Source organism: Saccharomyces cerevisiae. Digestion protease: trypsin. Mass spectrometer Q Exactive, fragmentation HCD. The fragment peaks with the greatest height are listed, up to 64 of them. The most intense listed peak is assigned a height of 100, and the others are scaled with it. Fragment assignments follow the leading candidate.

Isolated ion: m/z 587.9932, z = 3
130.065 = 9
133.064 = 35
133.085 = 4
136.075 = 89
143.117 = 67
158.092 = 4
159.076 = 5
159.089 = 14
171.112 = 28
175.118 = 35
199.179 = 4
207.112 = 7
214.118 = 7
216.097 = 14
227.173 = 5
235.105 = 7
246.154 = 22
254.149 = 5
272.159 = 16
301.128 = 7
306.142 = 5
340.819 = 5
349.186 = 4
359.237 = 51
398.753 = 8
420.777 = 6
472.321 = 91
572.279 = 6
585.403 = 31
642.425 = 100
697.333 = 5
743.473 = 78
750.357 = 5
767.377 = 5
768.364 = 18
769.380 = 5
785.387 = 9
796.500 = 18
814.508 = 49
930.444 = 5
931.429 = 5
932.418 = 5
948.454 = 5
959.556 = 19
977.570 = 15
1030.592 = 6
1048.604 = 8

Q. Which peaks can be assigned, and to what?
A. 136.075 (immonium Y), 143.117 (a2), 158.092 (y1-NH3), 159.076 (internal-TG), 159.089 (immonium W), 171.112 (b2), 175.118 (y1), 199.179 (internal-LL-CO), 207.112 (internal-AY-CO), 214.118 (internal-AAA), 216.097 (internal-TN), 227.173 (internal-LL), 235.105 (internal-AY), 246.154 (y2), 254.149 (b3-H2O), 272.159 (b3), 301.128 (internal-NW), 306.142 (internal-AAY), 359.237 (y3), 398.753 (y8-H2O(2+)), 472.321 (y4), 572.279 (b5), 585.403 (y5), 642.425 (y6), 743.473 (y7), 767.377 (b8-H2O), 768.364 (b8-NH3), 785.387 (b8), 796.500 (y8-H2O), 814.508 (y8), 930.444 (b9-H2O), 931.429 (b9-NH3), 948.454 (b9), 959.556 (y9-H2O), 977.570 (y9), 1030.592 (y10-H2O), 1048.604 (y10)

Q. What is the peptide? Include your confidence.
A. GLTNWAAAYATGLLIAR
ID confidence: 99%
Lower-ranked matches: none found

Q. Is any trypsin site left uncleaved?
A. No site was missed.

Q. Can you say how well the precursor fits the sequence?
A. Theory gives m/z 587.9931; the error is then +0.2 ppm.

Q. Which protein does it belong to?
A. Large ribosomal subunit protein uL18 (RPL5, P26321), residues 91 to 107.